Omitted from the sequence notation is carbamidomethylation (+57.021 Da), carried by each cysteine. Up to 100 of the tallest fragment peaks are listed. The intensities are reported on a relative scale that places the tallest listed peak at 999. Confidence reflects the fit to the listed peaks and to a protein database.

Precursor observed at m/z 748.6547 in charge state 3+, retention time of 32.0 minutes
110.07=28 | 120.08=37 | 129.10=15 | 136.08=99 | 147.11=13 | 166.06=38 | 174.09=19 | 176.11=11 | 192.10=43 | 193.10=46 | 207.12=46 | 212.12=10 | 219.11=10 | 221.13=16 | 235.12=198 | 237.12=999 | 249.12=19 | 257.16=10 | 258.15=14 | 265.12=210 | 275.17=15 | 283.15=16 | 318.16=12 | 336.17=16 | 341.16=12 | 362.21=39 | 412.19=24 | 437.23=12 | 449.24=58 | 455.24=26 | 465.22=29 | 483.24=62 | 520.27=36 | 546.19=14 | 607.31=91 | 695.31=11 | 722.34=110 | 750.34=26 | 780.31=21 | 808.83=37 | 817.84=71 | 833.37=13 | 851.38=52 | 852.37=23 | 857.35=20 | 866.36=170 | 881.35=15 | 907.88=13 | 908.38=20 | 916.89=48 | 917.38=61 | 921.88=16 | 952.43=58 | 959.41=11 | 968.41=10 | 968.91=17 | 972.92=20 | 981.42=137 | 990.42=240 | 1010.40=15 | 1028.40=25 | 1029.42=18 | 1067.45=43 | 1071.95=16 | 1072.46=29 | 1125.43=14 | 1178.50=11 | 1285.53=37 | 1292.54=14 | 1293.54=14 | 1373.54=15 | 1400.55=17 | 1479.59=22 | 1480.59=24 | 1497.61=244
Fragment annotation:
ion	m/z
y1	147.11
y2	275.17
y3	362.21
y4	449.24
y5	520.27
y6	607.31
y7	722.34
y8	851.38
y9	952.43
y10	1067.45
y12	1285.53
y13	1400.55
y14	1497.61
y15++	817.84
y16++	866.36
y17++	916.89
y18++	990.42
y19++	1071.95
b2	265.12
b3	412.19
b11	1292.54
y1-H2O	129.10
y2-H2O	257.16
y2-NH3	258.15
y8-H2O	833.37
y14-H2O	1479.59
y14-NH3	1480.59
y15-H2O++	808.83
y16-H2O++	857.35
y17-H2O++	907.88
y18-H2O++	981.42
a2	237.12
PH-CO internal	207.12
FT-CO internal	221.13
PH internal	235.12
FT internal	249.12
TPH-H2O internal	318.16
TPH internal	336.17
FTPH internal	483.24
PDSMD internal	546.19
imm. H	110.07
imm. F	120.08
imm. Y	136.08
y17-H2O++ 13C	908.38
y17++ 13C	917.38
y19++ 13C	1072.46
b11 13C	1293.54
First choice: TYFTPHPDSMDTEDSASSQK
Match probability: 0.99
Molecular formula: C94H138N24O38S
From protein: Centrosomal protein of 72 kDa (CEP72, Q9P209)
Protein positions: 295-314
Species: Homo sapiens
Precursor neutral mass: 2242.942 Da
Residues whose order the peaks leave open: S9-M10

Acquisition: Species sampled: Homo sapiens. Ions fragmented via HCD.